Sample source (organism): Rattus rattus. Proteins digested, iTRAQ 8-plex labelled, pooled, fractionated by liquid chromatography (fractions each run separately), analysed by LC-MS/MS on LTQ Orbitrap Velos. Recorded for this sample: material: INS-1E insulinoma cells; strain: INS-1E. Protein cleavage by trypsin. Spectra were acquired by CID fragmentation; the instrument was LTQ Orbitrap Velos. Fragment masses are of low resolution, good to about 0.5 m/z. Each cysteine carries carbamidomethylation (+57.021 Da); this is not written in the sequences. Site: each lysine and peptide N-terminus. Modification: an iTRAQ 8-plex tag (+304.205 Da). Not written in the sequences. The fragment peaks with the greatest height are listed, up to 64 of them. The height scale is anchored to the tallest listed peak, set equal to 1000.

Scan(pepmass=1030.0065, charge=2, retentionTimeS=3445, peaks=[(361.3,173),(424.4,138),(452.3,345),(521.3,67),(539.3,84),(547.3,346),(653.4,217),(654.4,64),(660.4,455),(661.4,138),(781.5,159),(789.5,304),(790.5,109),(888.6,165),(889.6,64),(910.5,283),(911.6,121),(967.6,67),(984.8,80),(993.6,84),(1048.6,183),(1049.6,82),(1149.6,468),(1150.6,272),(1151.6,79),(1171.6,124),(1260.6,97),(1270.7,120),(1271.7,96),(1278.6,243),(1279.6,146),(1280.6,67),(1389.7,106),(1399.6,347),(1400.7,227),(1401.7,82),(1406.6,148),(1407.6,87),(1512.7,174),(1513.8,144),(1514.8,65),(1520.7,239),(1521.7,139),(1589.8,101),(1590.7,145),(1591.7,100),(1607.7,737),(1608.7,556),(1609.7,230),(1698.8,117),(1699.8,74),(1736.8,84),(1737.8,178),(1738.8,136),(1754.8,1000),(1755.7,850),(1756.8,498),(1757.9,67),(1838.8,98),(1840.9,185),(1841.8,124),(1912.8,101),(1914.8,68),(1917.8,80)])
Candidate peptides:
  FSNQETCVEIGESVR, 99%
Precursor mass error: -0.5 ppm; Matched intensity: 67%; Backbone bonds with an ion: 11 of 14; Precursor neutral mass: 2057.998 Da
Annotation:
- 361.3: y3 +SVR
- 547.3: y5 +GE
- 660.4: y6 +I
- 789.5: y7 +E
- 888.6: y8 +V
- 1048.6: y9 +C
- 1149.6: y10 +T
- 1278.6: y11 +E
- 1406.6: y12 +Q
- 1520.7: y13 +N
- 1607.7: y14 +S
- 452.3: b1 +F
- 539.3: b2 +S
- 653.4: b3 +N
- 781.5: b4 +Q
- 910.5: b5 +E
- 1171.6: b7 +TC
- 1270.7: b8 +V
- 1399.6: b9 +E
- 1512.7: b10 +I
- 1698.8: b12 +GE
- 1260.6: y11-H2O
- 1389.7: y12-NH3
- 1589.8: y14-H2O
- 1590.7: y14-NH3
- 521.3: b2-H2O
- 993.6: b6-H2O
- 424.4: a1
- 654.4: b3 iso1
- 661.4: y6 iso1
- 790.5: y7 iso1
- 889.6: y8 iso1
- 911.6: b5 iso1
- 1049.6: y9 iso1
- 1150.6: y10 iso1
- 1271.7: b8 iso1
- 1279.6: y11 iso1
- 1400.7: b9 iso1
- 1407.6: y12 iso1
- 1513.8: b10 iso1
- 1521.7: y13 iso1
- 1591.7: y14-NH3 iso1
- 1608.7: y14 iso1
- 1699.8: b12 iso1